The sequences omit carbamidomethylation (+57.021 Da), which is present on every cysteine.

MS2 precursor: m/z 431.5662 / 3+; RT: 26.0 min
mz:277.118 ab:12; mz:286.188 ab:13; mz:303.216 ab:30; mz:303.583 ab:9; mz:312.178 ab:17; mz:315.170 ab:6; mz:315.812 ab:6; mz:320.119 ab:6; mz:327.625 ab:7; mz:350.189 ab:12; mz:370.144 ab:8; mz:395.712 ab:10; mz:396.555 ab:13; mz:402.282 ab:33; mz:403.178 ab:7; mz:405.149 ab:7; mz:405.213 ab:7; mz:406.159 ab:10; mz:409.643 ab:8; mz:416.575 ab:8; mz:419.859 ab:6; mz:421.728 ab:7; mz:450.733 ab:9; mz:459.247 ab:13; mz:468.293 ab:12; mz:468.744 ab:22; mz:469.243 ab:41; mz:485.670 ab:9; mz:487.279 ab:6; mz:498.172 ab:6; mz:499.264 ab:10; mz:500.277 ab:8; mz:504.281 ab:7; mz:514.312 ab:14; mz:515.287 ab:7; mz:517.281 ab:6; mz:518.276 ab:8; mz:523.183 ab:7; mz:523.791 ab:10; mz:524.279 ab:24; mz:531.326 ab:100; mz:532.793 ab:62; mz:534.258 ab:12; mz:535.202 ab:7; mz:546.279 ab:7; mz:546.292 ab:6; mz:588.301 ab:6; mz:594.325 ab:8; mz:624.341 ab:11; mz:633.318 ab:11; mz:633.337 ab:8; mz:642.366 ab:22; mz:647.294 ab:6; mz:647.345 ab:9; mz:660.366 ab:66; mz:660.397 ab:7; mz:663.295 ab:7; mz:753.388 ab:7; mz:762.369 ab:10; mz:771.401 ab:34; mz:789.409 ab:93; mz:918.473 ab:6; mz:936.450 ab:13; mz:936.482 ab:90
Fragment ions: 531.326 = y4; 789.409 = y6; 936.482 = y7; 660.366 = y5; 532.793 = y8^2; 771.401 = y6-H2O; 402.282 = y3; 303.216 = y2; 524.279 = y8-NH3^2; 468.744 = y7^2; 642.366 = y5-H2O; 286.188 = y2-NH3; 277.118 = internal-FE; 534.258 = internal-KFEE; 633.318 = b5; 762.369 = b6; 406.159 = internal-FEE; 523.791 = y8-H2O^2; 504.281 = b4; 405.213 = internal-KFE; 535.202 = internal-FEEE; 918.473 = y7-H2O
Leading candidate: DLKFEEEVKR
Estimated confidence: firm
Modified residues: none
Chemical formula: C57H93N15O19
Bonds covered: 7 of 9
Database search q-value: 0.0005
Residues whose order the peaks leave open: D1-L2, K9-R10

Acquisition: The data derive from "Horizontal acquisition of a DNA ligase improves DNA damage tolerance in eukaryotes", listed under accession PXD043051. Taxon: Adineta vaga. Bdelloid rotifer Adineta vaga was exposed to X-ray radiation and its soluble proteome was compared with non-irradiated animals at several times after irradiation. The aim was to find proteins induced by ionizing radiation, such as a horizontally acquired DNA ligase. Conditions of this sample: material: whole animal soluble protein extract. The protein sample was treated with trypsin for digestion. The spectra were recorded on timsTOF Pro.